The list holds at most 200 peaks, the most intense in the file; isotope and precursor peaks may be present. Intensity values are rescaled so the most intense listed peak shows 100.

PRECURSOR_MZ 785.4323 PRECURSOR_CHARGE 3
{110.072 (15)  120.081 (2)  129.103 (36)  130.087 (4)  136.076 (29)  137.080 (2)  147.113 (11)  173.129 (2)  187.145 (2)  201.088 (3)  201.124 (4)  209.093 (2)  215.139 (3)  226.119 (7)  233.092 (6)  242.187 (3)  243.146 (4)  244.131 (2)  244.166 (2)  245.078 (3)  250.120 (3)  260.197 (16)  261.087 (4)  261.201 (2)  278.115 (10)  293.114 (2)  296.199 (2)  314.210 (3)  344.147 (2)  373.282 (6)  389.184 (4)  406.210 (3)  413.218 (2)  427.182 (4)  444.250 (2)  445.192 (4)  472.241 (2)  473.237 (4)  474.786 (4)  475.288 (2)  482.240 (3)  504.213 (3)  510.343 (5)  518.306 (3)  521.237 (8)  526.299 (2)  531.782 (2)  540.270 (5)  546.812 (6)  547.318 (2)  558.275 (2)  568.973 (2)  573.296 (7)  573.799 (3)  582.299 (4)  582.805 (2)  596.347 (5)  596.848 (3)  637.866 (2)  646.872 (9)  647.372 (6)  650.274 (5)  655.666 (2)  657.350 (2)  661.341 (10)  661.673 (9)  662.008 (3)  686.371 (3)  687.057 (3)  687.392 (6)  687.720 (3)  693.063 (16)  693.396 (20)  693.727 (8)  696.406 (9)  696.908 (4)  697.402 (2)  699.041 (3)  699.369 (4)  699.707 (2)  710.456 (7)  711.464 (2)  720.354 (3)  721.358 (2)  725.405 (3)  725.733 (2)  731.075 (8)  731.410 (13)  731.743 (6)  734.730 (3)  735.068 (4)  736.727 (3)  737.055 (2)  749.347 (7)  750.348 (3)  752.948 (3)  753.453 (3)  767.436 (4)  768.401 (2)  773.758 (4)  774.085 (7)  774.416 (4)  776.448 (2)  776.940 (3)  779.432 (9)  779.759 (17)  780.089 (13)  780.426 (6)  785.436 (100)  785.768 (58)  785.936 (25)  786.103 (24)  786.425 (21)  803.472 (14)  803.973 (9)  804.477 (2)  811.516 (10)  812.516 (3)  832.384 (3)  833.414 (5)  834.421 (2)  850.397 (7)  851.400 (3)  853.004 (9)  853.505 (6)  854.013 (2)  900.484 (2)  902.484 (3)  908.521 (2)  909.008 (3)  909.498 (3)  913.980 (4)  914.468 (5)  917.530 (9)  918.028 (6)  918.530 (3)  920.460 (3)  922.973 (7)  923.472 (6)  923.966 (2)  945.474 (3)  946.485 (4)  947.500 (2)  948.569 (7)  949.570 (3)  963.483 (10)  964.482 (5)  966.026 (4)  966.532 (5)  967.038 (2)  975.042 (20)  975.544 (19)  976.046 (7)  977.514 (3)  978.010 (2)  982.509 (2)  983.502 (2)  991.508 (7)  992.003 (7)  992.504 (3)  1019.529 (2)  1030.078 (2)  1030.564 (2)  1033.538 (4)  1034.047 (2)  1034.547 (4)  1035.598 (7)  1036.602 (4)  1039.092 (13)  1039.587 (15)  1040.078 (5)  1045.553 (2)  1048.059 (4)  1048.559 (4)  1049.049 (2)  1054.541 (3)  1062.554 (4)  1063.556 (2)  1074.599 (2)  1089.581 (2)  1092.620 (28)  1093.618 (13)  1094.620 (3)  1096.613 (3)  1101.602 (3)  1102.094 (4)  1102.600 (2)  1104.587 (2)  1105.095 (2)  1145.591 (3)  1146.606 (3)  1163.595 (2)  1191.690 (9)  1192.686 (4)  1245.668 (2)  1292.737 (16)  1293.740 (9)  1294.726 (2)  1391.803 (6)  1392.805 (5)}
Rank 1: YNKDEVTIVTVGSHTSLHILK
Confidence: 0.99
PTMs: none; Molecular formula: C105H172N28O33; Calculated monoisotopic mass: 2353.2642 Da; Bond coverage: 19 of 20; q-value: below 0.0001; Protein match: 5-formaminoimidazole-4-carboxamide-1-(beta)-D-ribofuranosyl 5'-monophosphate synthetase (purP, Q6LXH8); Residues: 14-34; Residues whose order the peaks leave open: S16-L17
Peak annotations: 110.072 -> imm. H, 129.103 -> y1-18, 130.087 -> y1-17, 136.076 -> imm. Y, 137.080 -> imm. Y 13C, 147.113 -> y1, 173.129 -> VT-28 internal, 187.145 -> y3^2+, 201.124 -> VT internal, 215.139 -> TI internal, 242.187 -> y2-18, 243.146 -> NK internal, 244.131 -> KD internal, 245.078 -> DE internal, 250.120 -> a2, 260.197 -> y2, 261.087 -> b2-17, 261.201 -> y2 13C, 278.115 -> b2, 296.199 -> VTI-18 internal, 314.210 -> VTI internal, 344.147 -> DEV internal, 373.282 -> y3, 389.184 -> b3-17, 406.210 -> b3, 445.192 -> DEVT internal, 472.241 -> KDEV internal, 473.237 -> b8-18^2+, 474.786 -> y8^2+, 475.288 -> y8^2+ 13C, 482.240 -> b8^2+, 504.213 -> b4-17, 510.343 -> y4, 518.306 -> y9^2+, 521.237 -> b4, 531.782 -> b9^2+, 546.812 -> y10^2+, 547.318 -> y10^2+ 13C, 573.296 -> b10-18^2+, 573.799 -> b10-18^2+ 13C, 582.299 -> b10^2+, 582.805 -> b10^2+ 13C, 596.347 -> y11^2+, 596.848 -> y11^2+ 13C, 637.866 -> y12-18^2+, 646.872 -> y12^2+, 647.372 -> y12^2+ 13C, 650.274 -> b5, 687.392 -> y13-18^2+, 693.063 -> y19^3+, 693.396 -> y19^3+ 13C, 693.727 -> y19^3+ 13C2, 696.406 -> y13^2+, 696.908 -> y13^2+ 13C, 710.456 -> y6, 711.464 -> y6 13C, 721.358 -> a6, 731.075 -> y20^3+, 731.410 -> y20^3+ 13C, 731.743 -> y20^3+ 13C2, 749.347 -> b6, 750.348 -> b6 13C, 752.948 -> y14^2+, 753.453 -> y14^2+ 13C, 779.432 -> prec-18^3+, 779.759 -> prec-17^3+, 780.089 -> prec-17^3+ 13C, 780.426 -> prec-17^3+ 13C2, 785.436 -> prec^3+, 785.768 -> prec^3+ 13C, 786.103 -> prec^3+ 13C2, 803.472 -> y15^2+, 803.973 -> y15^2+ 13C, 804.477 -> y15^2+ 13C2, 811.516 -> y7, 812.516 -> y7 13C, 832.384 -> b7-18, 850.397 -> b7, 851.400 -> b7 13C, 853.004 -> y16^2+, 853.505 -> y16^2+ 13C, 854.013 -> y16^2+ 13C2, 908.521 -> y17-18^2+, 909.008 -> y17-17^2+, 913.980 -> b17-18^2+, 914.468 -> b17-17^2+, 917.530 -> y17^2+, 918.028 -> y17^2+ 13C, 918.530 -> y17^2+ 13C2, 922.973 -> b17^2+, 923.472 -> b17^2+ 13C, 923.966 -> b17^2+ 13C2, 945.474 -> b8-18, 948.569 -> y8, 949.570 -> y8 13C, 963.483 -> b8, 964.482 -> b8 13C, 966.026 -> y18-18^2+, 966.532 -> y18-17^2+, 967.038 -> y18-17^2+ 13C, 975.042 -> y18^2+, 975.544 -> y18^2+ 13C, 976.046 -> y18^2+ 13C2, 982.509 -> b18-18^2+, 991.508 -> b18^2+, 992.003 -> b18^2+ 13C, 992.504 -> b18^2+ 13C2, 1030.078 -> y19-18^2+, 1030.564 -> y19-17^2+, 1035.598 -> y9, 1036.602 -> y9 13C, 1039.092 -> y19^2+, 1039.587 -> y19^2+ 13C, 1048.059 -> b19^2+, 1048.559 -> b19^2+ 13C, 1062.554 -> b9, 1063.556 -> b9 13C, 1074.599 -> y10-18, 1092.620 -> y10, 1093.618 -> y10 13C, 1094.620 -> y10 13C2, 1104.587 -> b20^2+, 1105.095 -> b20^2+ 13C, 1145.591 -> b10-18, 1163.595 -> b10, 1191.690 -> y11, 1192.686 -> y11 13C, 1292.737 -> y12, 1293.740 -> y12 13C, 1391.803 -> y13, 1392.805 -> y13 13C

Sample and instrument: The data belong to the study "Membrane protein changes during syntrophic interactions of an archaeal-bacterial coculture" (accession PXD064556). Organisms in this study: Nitratidesulfovibrio vulgaris str. Hildenborough and Methanococcus maripaludis S2. Recorded for this sample: treatment: monoculture; material: whole cells; medium: CCMA medium, anaerobic, 37 °C; time: stationary phase. Proteins were digested with trypsin. The fragmentation method was HCD, and the measurements were made on Orbitrap Exploris 480.